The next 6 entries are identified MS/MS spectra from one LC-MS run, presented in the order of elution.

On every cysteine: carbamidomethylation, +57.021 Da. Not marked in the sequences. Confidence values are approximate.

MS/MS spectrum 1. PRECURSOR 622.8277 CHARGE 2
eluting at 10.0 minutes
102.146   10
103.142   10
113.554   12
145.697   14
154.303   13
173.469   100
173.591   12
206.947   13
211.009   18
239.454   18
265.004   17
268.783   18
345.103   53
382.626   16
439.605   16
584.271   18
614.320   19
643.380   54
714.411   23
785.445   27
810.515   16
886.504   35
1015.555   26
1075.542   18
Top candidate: SAAETAAPSKPSK [90%]
Calculated mass: 1243.6408 Da | Precursor mass error: +0.0 ppm | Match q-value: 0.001 | Source protein: Eukaryotic peptide chain release factor GTP-binding subunit (sup35, B6JYN0)
What each peak is: 584.27: b7-H2O | 614.32: p-NH3++ | 643.38: y6 | 714.41: y7 | 785.45: y8 | 886.50: y9 | 1015.56: y10

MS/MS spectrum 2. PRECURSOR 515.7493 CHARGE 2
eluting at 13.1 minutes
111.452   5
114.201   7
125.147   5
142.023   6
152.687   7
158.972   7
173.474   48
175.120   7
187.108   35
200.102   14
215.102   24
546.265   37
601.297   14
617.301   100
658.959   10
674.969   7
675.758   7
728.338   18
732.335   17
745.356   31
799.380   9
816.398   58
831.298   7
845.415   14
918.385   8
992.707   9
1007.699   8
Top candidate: DVAQAANEGR [99%]
Calculated mass: 1029.4839 Da | Precursor mass error: +0.1 ppm | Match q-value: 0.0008 | Source protein: Branched-chain-amino-acid aminotransferase (eca39, B6K620)
What each peak is: 175.12: y1 | 187.11: a2 | 200.10: internal AQ | 215.10: b2 | 546.27: y5 | 617.30: y6 | 728.34: y7-NH3 | 745.36: y7 | 799.38: y8-NH3 | 816.40: y8

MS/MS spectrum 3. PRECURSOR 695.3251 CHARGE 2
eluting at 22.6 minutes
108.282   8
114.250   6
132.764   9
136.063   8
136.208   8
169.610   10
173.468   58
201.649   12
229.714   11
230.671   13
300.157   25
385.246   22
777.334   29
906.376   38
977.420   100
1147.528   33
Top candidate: IEGIAENCEQAR [90%]
Calculated mass: 1388.6354 Da | Precursor mass error: +0.2 ppm | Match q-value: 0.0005 | Source protein: Vigilin (vgl1, B6K4Y1)
What each peak is: 300.16: b3 | 777.33: y6 | 906.38: y7 | 977.42: y8 | 1147.53: y10

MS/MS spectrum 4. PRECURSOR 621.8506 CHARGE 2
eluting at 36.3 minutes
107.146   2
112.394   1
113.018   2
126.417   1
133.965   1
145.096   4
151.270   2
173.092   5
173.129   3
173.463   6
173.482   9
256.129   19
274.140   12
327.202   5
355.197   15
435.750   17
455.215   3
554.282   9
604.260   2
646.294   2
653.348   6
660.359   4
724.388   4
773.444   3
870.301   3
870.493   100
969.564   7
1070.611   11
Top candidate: TATVPLDEVVAK [90%]
Calculated mass: 1241.6867 Da | Precursor mass error: -0.1 ppm | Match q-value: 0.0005 | Source protein: Threonine--tRNA ligase, cytoplasmic (trs1, B6K047)
What each peak is: 145.10: a2 | 173.09: b2 | 256.13: b3-H2O | 274.14: b3 | 355.20: b4-H2O | 435.75: y8++ | 455.22: internal PLDE | 554.28: internal PLDEV | 653.35: internal PLDEVV | 660.36: y6 | 773.44: y7 | 870.49: y8 | 969.56: y9 | 1070.61: y10

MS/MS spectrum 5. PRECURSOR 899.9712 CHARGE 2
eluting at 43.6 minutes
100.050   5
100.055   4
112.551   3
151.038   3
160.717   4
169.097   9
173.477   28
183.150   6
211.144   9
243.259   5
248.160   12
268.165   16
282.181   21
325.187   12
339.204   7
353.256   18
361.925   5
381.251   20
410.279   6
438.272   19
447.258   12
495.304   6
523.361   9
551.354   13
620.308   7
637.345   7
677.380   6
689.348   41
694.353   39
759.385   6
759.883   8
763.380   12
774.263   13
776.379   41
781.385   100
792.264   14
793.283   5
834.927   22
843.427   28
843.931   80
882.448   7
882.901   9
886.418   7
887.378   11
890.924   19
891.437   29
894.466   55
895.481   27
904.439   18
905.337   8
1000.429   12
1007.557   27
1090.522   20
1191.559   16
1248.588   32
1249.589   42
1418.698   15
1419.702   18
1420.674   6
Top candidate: IPAVGLGTWQSPTNETK [99%]
Calculated mass: 1797.9261 Da | Precursor mass error: +1.0 ppm | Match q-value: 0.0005 | Source protein: Glucose 1-dehydrogenase (SJAG_02010, B6JZH0)
What each peak is: 183.15: a2 | 211.14: b2 | 248.16: y2 | 268.17: internal PAV | 282.18: b3 | 325.19: internal PAVG | 353.26: a4 | 381.25: b4 | 410.28: a5 | 438.27: b5 | 523.36: a6 | 551.35: b6 | 689.35: y6 | 759.39: y14++ | 759.88: y14++ isotope | 776.38: y7 | 843.43: y16++ | 886.42: y8-H2O | 904.44: y8 | 1090.52: y9 | 1191.56: y10 | 1248.59: y11 | 1249.59: y11 isotope | 1418.70: y13 | 1419.70: y13 isotope

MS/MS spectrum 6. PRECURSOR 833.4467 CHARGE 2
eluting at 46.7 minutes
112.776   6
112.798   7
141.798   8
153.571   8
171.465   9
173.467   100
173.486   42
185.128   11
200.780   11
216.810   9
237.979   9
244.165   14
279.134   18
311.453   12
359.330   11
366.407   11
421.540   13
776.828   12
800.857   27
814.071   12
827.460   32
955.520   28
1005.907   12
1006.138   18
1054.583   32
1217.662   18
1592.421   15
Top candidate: ALYTYVQAVEVANPK [90%]
Calculated mass: 1664.8774 Da | Precursor mass error: +0.9 ppm | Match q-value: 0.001
What each peak is: 185.13: b2 | 244.17: y2 | 827.46: y8 | 955.52: y9 | 1054.58: y10 | 1217.66: y11

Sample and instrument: The origin of the sample is Schizosaccharomyces japonicus. Cells lysed in RIPA buffer; biotinylated proteins captured on streptavidin beads, trypsin-digested, desalted on SOLAµ plates; label-free nanoLC-MS/MS (Easy-nLC 1200, 60-min C18 gradient) on Orbitrap Fusion; MaxQuant search. Sample details: material: vegetative cells; genotype: parental strain (untagged); treatment: no bait (parental control); extract: streptavidin enrichment of biotinylated proteins. The sample was digested using trypsin. Tandem mass spectra were obtained on Orbitrap Fusion by means of HCD fragmentation.